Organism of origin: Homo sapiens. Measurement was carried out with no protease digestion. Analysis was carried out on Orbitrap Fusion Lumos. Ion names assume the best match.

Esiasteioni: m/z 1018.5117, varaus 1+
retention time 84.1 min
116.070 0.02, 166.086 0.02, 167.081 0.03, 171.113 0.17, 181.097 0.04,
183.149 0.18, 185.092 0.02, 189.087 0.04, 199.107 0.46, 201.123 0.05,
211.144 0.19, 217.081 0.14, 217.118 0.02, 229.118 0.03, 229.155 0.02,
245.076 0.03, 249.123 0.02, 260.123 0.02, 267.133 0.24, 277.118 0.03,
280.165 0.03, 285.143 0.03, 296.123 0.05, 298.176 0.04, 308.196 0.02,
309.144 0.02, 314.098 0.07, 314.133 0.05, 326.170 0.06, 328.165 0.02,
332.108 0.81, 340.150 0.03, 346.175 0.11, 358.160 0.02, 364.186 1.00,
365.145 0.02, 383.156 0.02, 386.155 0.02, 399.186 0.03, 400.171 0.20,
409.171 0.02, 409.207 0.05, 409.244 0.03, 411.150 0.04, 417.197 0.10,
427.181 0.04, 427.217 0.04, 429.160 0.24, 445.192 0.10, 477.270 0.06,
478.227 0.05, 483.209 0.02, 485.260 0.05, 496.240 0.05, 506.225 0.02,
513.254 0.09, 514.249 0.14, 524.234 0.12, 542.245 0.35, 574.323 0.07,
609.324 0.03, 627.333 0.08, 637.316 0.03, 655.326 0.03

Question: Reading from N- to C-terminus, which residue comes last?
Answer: Phenylalanine (F).

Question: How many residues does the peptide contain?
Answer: The peptide has 9 residues.

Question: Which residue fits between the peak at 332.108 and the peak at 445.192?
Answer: Subtraction gives 113.084, which matches the residue mass of leucine or isoleucine (L/I) (113.084).

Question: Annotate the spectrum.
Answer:
mz,ion
166.086,y1
171.113,internal PT-CO
181.097,internal PT-H2O
183.149,internal LP-CO
189.087,a2
199.107,internal PT
201.123,internal DL-CO
211.144,internal LP
217.081,b2
229.118,internal DL
245.076,internal ED
249.123,y2-H2O
267.133,y2
308.196,internal PLP
326.170,internal DLP
332.108,b3
340.150,internal EDL-H2O
346.175,y3-H2O
358.160,internal EDL
364.186,y3
409.244,internal PLPT
417.197,a4
427.181,b4-H2O
445.192,b4
477.270,y4
514.249,a5
524.234,b5-H2O
542.245,b5
574.323,y5
627.333,a6
637.316,b6-H2O
655.326,b6

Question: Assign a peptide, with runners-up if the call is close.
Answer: SEDLPLPTF (99%)

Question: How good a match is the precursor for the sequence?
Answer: That is an error of +2.5 ppm, since the calculated m/z is 1018.5092.

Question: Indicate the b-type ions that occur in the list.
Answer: b2, b3, b4, b5 and b6.

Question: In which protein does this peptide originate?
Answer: Cholesteryl ester transfer protein (CETP, P11597), residues 259 to 267.